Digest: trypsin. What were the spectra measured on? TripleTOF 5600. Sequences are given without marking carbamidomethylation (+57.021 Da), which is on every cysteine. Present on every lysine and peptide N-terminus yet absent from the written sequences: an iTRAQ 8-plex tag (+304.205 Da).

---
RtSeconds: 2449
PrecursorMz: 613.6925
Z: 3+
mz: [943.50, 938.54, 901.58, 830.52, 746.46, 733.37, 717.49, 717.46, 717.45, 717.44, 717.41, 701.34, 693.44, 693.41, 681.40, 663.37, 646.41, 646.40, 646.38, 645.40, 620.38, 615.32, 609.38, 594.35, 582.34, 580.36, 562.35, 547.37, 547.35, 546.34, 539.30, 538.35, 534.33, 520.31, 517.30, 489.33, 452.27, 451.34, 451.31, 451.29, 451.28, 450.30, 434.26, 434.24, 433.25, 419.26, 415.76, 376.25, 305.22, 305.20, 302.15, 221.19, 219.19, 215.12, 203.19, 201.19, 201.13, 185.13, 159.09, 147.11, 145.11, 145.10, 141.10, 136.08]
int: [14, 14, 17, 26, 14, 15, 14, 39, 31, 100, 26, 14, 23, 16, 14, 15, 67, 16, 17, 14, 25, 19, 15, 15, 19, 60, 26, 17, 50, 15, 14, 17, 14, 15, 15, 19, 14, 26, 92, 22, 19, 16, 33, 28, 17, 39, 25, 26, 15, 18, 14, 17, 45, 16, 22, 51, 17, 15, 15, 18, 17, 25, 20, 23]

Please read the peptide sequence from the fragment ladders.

At charge 3+, a precursor m/z of 613.6925 gives a neutral mass of 1838.056 Da.

y-ion series, C-terminus onward, starting at 19.018 (water plus a proton):
y1 451.31: +432.29 = K(+304.21)
y2 580.36: +129.05 = E
y3 693.44: +113.08 = L/I
y 938.54: +245.10 = perhaps M + N (order unknown)
What remains between the final y ion and the whole peptide (MH+)? 900.52 = an unread stretch

Reading the b ions from the N-terminus, with a proton (1.007) as the start:
b1 434.26: +433.25 = E with the terminal +304.21
b2 547.35: +113.09 = L/I
b3 646.41: +99.06 = V
b4 717.45: +71.04 = A
b5 830.52: +113.07 = L/I
b6 901.58: +71.06 = A

Combined: ELVALA(245.10 Da)LEK. These steps give only the mass of each gap. Mass does not tell L from I, so L stands for either.

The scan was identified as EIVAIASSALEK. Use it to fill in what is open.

245.10 Da is SSA, whose residues add up to 245.101.
Whole peptide: calculated 1838.097 Da, measured 1838.056.

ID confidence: secure, 99%
Annotation:
* 434.26 = b1
* 451.31 = y1
* 547.35 = b2
* 562.35 = y2-H2O
* 580.36 = y2
* 646.41 = b3
* 693.44 = y3
* 717.45 = b4
* 746.46 = y4-H2O
* 830.52 = b5
* 901.58 = b6
* 938.54 = y6